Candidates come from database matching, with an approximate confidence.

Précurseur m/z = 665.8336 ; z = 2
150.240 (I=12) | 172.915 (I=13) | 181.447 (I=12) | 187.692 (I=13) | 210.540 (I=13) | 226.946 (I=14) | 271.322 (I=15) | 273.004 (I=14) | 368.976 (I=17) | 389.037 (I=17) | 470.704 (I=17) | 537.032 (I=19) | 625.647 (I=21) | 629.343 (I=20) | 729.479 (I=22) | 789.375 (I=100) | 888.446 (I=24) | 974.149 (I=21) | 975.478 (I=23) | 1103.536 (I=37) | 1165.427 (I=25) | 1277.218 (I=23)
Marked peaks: 789.375 [y7], 888.446 [y8 +V], 975.478 [y9 +S], 1103.536 [y11 +GA]
Interpretation: GAVGASVTSSTHEK (prob. 90%)
Mods: none
Monoisotopic mass: 1329.6525 Da
Error: +0.1 ppm
Explained intensity: 37%
Bonds covered: 4 of 13
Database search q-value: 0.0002
Precursor neutral mass: 1329.653 Da

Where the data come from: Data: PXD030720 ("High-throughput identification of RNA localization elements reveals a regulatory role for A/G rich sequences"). Sampled organism(s): Mus musculus. The study identifies RNA sequence elements in mouse 3′ UTRs that direct transcripts to neurites, using a massively parallel reporter assay in neuronal cell lines. Proteins binding the identified localization elements were found by pull-down with desthiobiotinylated RNA probes from lysates of differentiated CAD or N2a cells, followed by LC-MS/MS. Sample conditions: material: RNA pull-down eluate from differentiated neuronal cell lysate; extract: desthiobiotinylated RNA affinity purification. The protein sample was treated with trypsin for digestion. Mass spectrometer: Q Exactive HF. Charge deconvolution was applied to those fragments whose charge was readable.